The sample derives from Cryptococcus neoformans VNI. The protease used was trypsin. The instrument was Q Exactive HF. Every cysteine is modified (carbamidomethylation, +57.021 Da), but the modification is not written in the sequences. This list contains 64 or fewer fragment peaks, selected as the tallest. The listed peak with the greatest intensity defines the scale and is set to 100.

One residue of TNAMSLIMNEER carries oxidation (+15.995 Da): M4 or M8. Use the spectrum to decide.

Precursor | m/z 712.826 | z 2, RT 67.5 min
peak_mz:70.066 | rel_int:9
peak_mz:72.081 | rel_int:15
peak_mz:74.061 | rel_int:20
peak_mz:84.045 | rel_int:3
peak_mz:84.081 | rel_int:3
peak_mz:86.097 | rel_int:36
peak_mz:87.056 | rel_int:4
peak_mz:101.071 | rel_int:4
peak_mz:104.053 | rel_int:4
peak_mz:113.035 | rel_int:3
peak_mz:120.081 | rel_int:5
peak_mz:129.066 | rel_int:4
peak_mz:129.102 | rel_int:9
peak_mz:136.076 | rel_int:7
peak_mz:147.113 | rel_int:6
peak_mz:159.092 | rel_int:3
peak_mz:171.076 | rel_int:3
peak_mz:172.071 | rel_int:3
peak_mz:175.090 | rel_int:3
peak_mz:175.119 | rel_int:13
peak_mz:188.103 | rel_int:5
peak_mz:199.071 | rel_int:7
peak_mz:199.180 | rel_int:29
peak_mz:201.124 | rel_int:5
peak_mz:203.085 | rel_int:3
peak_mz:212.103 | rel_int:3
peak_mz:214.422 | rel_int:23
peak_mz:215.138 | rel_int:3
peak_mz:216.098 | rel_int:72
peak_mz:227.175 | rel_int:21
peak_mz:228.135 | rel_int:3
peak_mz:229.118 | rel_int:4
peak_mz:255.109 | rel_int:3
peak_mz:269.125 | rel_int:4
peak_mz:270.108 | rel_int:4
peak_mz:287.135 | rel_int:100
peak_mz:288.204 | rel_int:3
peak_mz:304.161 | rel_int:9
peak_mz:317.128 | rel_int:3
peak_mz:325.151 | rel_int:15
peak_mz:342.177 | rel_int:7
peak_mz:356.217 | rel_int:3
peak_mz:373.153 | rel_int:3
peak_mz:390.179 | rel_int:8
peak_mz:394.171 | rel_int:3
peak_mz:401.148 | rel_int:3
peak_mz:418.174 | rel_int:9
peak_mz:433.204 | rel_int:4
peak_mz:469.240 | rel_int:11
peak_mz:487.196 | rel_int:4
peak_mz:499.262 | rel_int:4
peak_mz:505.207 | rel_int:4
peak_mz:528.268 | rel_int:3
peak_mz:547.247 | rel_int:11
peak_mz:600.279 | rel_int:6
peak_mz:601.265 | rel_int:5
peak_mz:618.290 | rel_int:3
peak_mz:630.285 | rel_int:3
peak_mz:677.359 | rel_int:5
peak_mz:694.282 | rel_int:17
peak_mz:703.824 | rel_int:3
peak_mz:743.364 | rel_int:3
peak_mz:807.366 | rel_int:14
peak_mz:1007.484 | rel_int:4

M8 carries the modification: TNAMSLIM[+15.9949]NEER. M8, not M4, is consistent with b4+ at 418.174, y5+ at 694.282 and y6+ at 807.366.

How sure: 0.99
Fragment ions: a1+ 74.061, immonium E-H2O 84.045, immonium L/I 86.097, immonium N 87.056, immonium M 104.053, internal-AM-CO 175.090, y1+ 175.119, a2+ 188.103, b2-NH3+ 199.071, internal-LI-CO 199.180, internal-SL 201.124, internal-AM 203.085, b2+ 216.098, internal-LI 227.175, b3-H2O+ 269.125, b3-NH3+ 270.108, b3+ 287.135, y2+ 304.161, internal-NAM 317.128, a4+ 390.179, b4-NH3+ 401.148, b4+ 418.174, y3+ 433.204, b5-H2O+ 487.196, b5+ 505.207, y4+ 547.247, b6-H2O+ 600.279, b6-NH3+ 601.265, b6+ 618.290, y5-CH4SO+ 630.285, y5+ 694.282, parent-H2O++ 703.824, y6-CH4SO+ 743.364, y6+ 807.366, y8+ 1007.484